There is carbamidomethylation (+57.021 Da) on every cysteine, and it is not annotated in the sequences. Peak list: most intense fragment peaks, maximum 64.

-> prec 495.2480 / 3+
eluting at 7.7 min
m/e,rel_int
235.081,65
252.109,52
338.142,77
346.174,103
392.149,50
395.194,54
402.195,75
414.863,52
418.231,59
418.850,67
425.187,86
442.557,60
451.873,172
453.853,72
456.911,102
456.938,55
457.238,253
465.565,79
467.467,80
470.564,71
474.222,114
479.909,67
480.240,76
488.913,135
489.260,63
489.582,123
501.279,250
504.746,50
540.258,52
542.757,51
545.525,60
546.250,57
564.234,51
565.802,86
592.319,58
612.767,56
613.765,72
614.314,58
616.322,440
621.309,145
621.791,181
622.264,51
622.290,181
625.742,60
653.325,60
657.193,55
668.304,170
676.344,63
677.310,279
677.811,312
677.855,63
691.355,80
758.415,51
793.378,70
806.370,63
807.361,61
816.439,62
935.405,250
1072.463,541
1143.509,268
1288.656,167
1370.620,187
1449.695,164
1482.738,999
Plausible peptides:
1) IQVAHEDSGREDK (0.99)
Mods: none | Molecular formula: C60H98N20O24 | Monoisotopic mass: 1482.7063 Da | Mass error: +10.7 ppm | Bond coverage: 7 of 12 | Protein: Cullin-7 (Cul7, Q8VE73) | Taxon: Mus musculus | Neutral mass: 1482.722 Da | Stretches of unproven order: S8-K13
Annotated peaks:
1072.463: y9
677.811: y12-NH3^2+ isotope
677.310: y12-NH3^2+
1143.509: y10
935.405: y8
1370.620: y12
622.290: y11^2+ isotope
621.791: y11^2+
346.174: y6^2+
793.378: b7
806.370: y7
414.863: y11^3+

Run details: The biological material was derived from Mus musculus. Recorded for this sample: material: bone marrow myeloma cells; treatment: immunoprecipitation with anti-YBX1 antibody; extract: YBX1 immunoprecipitate, in-gel trypsin digest. Proteolysis: trypsin. The instrument in this experiment was Q Exactive HF; ions were fragmented by CID.